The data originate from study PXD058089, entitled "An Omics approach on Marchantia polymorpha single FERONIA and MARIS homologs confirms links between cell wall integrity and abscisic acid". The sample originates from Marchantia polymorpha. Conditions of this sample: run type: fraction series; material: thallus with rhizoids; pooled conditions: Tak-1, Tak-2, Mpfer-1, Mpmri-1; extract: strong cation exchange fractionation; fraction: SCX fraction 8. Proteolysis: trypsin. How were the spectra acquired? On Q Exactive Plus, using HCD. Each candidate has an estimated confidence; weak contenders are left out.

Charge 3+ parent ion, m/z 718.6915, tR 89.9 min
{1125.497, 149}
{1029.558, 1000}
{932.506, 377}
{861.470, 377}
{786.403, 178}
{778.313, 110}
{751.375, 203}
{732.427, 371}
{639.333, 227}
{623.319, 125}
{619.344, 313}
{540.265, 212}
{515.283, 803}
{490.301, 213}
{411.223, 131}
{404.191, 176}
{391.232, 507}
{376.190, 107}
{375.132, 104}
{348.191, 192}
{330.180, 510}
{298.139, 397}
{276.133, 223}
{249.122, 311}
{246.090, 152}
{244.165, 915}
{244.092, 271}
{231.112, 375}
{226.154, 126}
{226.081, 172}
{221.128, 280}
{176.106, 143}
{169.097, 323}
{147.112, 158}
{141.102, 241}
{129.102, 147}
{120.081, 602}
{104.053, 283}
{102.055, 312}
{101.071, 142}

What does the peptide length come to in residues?
The peptide has 18 residues.

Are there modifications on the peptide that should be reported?
The answer is no.

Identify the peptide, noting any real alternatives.
FTVFQQMNEPAEIEVFPK (99%)

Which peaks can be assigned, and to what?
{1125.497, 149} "b9"
{1029.558, 1000} "y9"
{932.506, 377} "y8"
{861.470, 377} "y7"
{786.403, 178} "?"
{778.313, 110} "?"
{751.375, 203} "b6"
{732.427, 371} "y6"
{639.333, 227} "int. PAEIEV"
{623.319, 125} "b5"
{619.344, 313} "y5"
{540.265, 212} "int. PAEIE"
{515.283, 803} "y9^2+"
{490.301, 213} "y4"
{411.223, 131} "int. PAEI"
{404.191, 176} "int. FQQ"
{391.232, 507} "y3"
{376.190, 107} "?"
{375.132, 104} "int. MNE"
{348.191, 192} "b3"
{330.180, 510} "b3-18"
{298.139, 397} "int. EPA"
{276.133, 223} "int. FQ"
{249.122, 311} "b2"
{246.090, 152} "int. MN"
{244.165, 915} "y2"
{244.092, 271} "int. NE"
{231.112, 375} "b2-18"
{226.154, 126} "y2-18"
{226.081, 172} "int. NE-18"
{221.128, 280} "a2"
{176.106, 143} "?"
{169.097, 323} "int. PA"
{147.112, 158} "y1"
{141.102, 241} "int. PA-28"
{129.102, 147} "y1-18"
{120.081, 602} "imm(F)"
{104.053, 283} "imm(M)"
{102.055, 312} "imm(E)"
{101.071, 142} "imm(Q)"

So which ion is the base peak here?
The signal at m/z 1029.558 corresponds to y9, namely the last 9 residues (PAEIEVFPK), charge 1+.

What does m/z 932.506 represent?
The ion at m/z 932.506 is y8, corresponding to the last 8 residues (AEIEVFPK), charge 1+.